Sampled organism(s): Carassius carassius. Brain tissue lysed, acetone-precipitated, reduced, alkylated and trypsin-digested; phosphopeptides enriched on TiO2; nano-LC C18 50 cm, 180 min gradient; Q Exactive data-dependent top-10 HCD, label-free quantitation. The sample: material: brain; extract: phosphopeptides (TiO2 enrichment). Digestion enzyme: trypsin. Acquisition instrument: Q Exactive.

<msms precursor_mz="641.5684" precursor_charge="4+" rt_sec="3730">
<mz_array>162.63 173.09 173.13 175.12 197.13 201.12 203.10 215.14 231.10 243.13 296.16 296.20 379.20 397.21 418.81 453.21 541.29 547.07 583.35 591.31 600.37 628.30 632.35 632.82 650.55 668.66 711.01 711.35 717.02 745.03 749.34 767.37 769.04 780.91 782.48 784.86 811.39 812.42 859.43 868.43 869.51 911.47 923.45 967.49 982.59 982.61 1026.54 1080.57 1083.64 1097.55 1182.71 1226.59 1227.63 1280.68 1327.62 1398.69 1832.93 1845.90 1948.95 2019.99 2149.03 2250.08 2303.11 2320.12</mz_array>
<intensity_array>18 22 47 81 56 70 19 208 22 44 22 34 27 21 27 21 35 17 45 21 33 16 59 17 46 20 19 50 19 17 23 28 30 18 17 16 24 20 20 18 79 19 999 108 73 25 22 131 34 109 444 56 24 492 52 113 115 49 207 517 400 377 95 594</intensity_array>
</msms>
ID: EIATEADVNLAELRDPQHDRDR, probability 90%
Molecular formula: C105H171N35O40; Monoisotopic mass: 2562.2423 Da; Precursor mass error: +0.9 ppm; Explained intensity: 32%; Bonds covered: 6 of 21; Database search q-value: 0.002; Neutral mass: 2562.244 Da; Order not shown by the fragments: E1-I2, D7-D21
Annotation: 173.09: int(AT); 175.12: y1; 203.10: int(TE-CO); 215.14: a2; 231.10: int(TE); 243.13: b2; 397.21: b4-H2O; 717.02: y18³⁺; 859.43: y14-NH3²⁺; 1948.95: y16; 2019.99: y17; 2149.03: y18; 2250.08: y19; 2303.11: y20-H2O